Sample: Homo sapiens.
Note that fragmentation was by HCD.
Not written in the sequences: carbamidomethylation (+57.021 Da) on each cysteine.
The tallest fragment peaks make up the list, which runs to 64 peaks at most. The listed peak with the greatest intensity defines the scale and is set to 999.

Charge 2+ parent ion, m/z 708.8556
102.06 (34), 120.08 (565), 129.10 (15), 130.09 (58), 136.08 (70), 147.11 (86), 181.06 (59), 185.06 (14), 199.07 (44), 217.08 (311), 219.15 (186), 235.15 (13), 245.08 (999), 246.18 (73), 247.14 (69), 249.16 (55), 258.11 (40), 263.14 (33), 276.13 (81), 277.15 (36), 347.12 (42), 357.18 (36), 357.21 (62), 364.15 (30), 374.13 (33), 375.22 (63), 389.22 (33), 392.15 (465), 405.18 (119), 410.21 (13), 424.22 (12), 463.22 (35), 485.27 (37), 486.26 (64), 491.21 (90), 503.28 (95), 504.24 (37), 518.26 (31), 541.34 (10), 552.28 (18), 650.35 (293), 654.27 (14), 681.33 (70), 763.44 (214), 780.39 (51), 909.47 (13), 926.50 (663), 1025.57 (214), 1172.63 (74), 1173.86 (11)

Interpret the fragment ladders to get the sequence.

Neutral precursor mass: 1415.697 Da, from m/z 708.8556 at charge 2+.

Reading from the C-terminal end, the y series starts at water plus a proton (19.018):
y1 147.11: +128.09 = K
y2 246.18: +99.07 = V
y3 375.22: +129.04 = E
y4 503.28: +128.06 = Q
y5 650.35: +147.07 = F
y6 763.44: +113.09 = L/I
y7 926.50: +163.06 = Y
y8 1025.57: +99.07 = V
y9 1172.63: +147.06 = F
Between the last y ion and the whole peptide (MH+): 244.07 = perhaps D + E, or M(+15.99) + P (order unknown)

b ladder, read from the N-terminal end, beginning with a proton (1.007):
b2 245.08: +244.07 = perhaps D + E, or M(+15.99) + P (order unknown)
b3 392.15: +147.07 = F
b4 491.21: +99.06 = V

Together the steps give {244.07}FVYLFQEVK, with each open stretch written as its mass. Mass does not tell L from I, so L stands for either.

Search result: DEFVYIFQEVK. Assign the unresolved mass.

The gap of 244.07 is DE, calculated 244.070.
The peptide's calculated mass is 1415.697 Da.

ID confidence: 99%
Matched peaks: 102.06 is Imm-E, 120.08 is Imm-F, 129.10 is y1-H2O, 130.09 is y1-NH3, 136.08 is Imm-Y, 147.11 is y1, 217.08 is a2, 219.15 is internal FV-CO, 235.15 is internal VY-CO, 245.08 is b2, 246.18 is y2, 247.14 is internal FV, 249.16 is internal YI-CO, 258.11 is internal QE, 263.14 is internal VY, 276.13 is internal FQ, 277.15 is internal YI, 357.18 is internal QEV, 357.21 is y3-H2O, 364.15 is a3, 374.13 is b3-H2O, 375.22 is y3, 389.22 is internal IFQ, 392.15 is b3, 405.18 is internal FQE, 410.21 is internal FVY, 424.22 is internal YIF, 463.22 is a4, 485.27 is y4-H2O, 486.26 is y4-NH3, 491.21 is b4, 503.28 is y4, 504.24 is internal FQEV, 518.26 is internal IFQE, 552.28 is internal YIFQ, 650.35 is y5, 763.44 is y6, 909.47 is y7-NH3, 926.50 is y7, 1025.57 is y8, 1172.63 is y9